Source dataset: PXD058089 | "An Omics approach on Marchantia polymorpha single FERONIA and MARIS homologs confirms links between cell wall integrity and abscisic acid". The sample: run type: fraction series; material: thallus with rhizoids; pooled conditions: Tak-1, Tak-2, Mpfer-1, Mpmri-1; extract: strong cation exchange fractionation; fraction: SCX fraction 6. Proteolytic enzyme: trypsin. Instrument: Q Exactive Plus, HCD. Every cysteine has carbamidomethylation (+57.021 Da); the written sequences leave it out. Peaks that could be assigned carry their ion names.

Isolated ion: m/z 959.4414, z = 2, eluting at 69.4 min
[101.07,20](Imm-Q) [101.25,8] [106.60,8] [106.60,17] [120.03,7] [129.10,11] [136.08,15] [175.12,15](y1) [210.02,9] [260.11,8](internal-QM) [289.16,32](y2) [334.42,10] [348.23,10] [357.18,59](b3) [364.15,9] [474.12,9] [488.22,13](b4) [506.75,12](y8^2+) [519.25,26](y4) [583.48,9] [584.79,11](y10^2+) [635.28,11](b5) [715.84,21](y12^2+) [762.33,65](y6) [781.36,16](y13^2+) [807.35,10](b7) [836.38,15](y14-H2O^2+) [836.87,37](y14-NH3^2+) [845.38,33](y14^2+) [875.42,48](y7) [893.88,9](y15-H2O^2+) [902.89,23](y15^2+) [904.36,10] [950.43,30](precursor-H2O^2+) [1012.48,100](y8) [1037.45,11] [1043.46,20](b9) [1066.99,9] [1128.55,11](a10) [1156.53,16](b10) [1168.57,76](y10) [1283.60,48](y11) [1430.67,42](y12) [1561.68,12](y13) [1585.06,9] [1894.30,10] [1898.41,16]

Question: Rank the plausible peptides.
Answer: IDQMFDGVHINETENR (confidence 99%)

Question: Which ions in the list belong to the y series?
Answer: y1, y2, y4, y6, y7, y8, y10, y11, y12, y13, y14 and y15.

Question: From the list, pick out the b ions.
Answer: b3, b4, b5, b7, b9 and b10.